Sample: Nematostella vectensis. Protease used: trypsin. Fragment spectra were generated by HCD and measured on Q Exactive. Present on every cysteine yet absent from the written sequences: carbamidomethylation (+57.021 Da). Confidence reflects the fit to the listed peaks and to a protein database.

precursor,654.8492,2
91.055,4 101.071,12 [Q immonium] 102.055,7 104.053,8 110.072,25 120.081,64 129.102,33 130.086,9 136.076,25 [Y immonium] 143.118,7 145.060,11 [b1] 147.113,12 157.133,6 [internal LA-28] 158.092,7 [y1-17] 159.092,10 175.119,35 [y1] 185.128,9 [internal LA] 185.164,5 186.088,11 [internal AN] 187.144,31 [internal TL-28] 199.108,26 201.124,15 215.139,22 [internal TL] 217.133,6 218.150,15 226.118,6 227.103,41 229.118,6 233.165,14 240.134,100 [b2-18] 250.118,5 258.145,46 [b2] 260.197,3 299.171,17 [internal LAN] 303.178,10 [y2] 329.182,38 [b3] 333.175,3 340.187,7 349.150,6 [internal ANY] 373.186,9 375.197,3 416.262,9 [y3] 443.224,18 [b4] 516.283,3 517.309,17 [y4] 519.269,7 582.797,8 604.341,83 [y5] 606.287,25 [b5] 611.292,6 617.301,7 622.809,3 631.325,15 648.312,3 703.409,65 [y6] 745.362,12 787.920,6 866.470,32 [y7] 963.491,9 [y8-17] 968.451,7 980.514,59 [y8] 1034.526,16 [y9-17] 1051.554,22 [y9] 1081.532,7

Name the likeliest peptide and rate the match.
(+43.01)-TLANYVSTLQR (0.90)

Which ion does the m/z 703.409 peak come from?
What appears at m/z 703.409 is y6, namely the last 6 residues (VSTLQR), charge 1+.

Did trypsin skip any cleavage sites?
No missed sites.

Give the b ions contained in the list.
b1, b2, b3, b4 and b5.